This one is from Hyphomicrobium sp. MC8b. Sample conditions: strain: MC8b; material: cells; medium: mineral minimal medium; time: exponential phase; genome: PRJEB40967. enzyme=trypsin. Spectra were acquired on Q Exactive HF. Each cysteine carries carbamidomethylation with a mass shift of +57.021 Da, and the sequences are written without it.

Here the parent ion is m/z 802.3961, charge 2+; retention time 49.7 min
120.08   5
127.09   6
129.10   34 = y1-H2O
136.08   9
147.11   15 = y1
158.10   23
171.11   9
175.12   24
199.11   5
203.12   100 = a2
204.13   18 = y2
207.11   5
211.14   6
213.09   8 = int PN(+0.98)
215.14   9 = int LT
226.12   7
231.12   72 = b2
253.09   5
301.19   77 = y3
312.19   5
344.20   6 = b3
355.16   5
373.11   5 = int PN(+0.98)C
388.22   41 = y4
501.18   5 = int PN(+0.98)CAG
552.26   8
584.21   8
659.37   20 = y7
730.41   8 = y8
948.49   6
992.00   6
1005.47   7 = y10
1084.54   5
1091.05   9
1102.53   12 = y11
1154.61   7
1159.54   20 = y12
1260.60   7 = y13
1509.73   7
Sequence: MVLTGPN(+0.98)CAGTISPGK
ID confidence: 98%
Modified residues: deamidation on N7; Elemental formula: C67H114N18O23S2; Calculated monoisotopic mass: 1602.7746 Da; Precursor mass error: +1.9 ppm; Bond coverage: 11 of 15; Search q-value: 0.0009; Protein match: Succinate--CoA ligase [ADP-forming] subunit alpha (sucD, A0A1I7NRM8)